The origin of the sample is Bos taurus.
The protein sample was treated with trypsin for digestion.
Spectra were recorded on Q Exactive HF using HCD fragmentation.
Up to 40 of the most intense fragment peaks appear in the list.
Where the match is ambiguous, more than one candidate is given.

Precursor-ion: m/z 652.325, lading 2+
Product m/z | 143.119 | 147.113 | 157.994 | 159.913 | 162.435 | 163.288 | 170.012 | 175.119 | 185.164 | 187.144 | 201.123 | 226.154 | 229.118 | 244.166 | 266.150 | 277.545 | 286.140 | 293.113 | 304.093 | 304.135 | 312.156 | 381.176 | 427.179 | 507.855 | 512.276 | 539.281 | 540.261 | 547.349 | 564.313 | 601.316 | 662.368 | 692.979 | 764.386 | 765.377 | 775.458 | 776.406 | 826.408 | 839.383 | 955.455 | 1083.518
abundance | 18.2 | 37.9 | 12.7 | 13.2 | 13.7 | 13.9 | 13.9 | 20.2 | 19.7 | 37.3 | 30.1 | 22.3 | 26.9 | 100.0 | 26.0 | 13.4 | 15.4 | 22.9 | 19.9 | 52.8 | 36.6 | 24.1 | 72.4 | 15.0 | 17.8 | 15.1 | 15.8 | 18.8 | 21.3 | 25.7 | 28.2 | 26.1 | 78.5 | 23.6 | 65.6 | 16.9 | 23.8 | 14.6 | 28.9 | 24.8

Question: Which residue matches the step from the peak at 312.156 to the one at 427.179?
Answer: The step is 115.023; aspartate (D) has residue mass 115.027 and matches it.

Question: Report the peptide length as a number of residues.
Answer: It contains 11 residues.

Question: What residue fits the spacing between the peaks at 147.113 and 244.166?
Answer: Measured gap 97.053 versus residue mass 97.053: a match to proline (P).

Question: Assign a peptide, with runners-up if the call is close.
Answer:
1. [Gln->pyro-Glu]-QSLDIYELDPK - firm, 99%

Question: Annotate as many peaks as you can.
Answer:
  147.113 y1
  226.154 y2-H2O
  244.166 y2
  312.156 b3
  427.179 b4
  540.261 b5
  601.316 y5
  764.386 y6
Probably co-isolated: LVDHVFDEQVIDSLTVK, charge 3, m/z 653.01; its peaks: y5 547.349, b5 564.313, y6 662.368, y7 775.458, b7 826.408, b8 955.455, b9 1083.518